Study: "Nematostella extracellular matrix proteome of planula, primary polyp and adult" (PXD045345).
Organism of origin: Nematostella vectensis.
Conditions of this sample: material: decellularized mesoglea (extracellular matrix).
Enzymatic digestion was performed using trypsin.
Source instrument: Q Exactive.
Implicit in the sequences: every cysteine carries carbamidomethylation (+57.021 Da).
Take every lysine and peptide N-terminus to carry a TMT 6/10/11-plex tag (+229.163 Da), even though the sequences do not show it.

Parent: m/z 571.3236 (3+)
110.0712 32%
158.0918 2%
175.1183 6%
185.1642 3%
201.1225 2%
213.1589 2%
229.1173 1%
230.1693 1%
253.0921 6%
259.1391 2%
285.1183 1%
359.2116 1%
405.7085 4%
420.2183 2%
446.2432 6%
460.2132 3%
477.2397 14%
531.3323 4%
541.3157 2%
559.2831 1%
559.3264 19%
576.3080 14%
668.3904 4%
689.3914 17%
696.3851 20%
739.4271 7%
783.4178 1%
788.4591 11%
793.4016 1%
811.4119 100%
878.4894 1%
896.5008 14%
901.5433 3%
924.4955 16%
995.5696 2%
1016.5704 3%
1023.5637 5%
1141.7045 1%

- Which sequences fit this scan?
  1. ESIHDIVLVGGSTR | very strong

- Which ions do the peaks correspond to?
  - Imm-H, 110.0712
- y(1)-NH3, 158.0918
- y(1), 175.1183
- int IV-CO, 185.1642
- int SI, 201.1225
- int IV, 213.1589
- int DI, 229.1173
- intact tag, 230.1693
- int HD, 253.0921
- y(2)-NH3, 259.1391
- b(1), 359.2116
- y(4), 420.2183
- b(2), 446.2432
- y(5)-NH3, 460.2132
- y(5), 477.2397
- a(3), 531.3323
- b(3)-H2O, 541.3157
- y(6)-NH3, 559.2831
- b(3), 559.3264
- y(6), 576.3080
- a(4), 668.3904
- y(7), 689.3914
- b(4), 696.3851
- a(5), 783.4178
- y(8), 788.4591
- b(5)-H2O, 793.4016
- b(5), 811.4119
- a(6), 896.5008
- y(9), 901.5433
- b(6), 924.4955
- a(7), 995.5696
- y(10), 1016.5704
- b(7), 1023.5637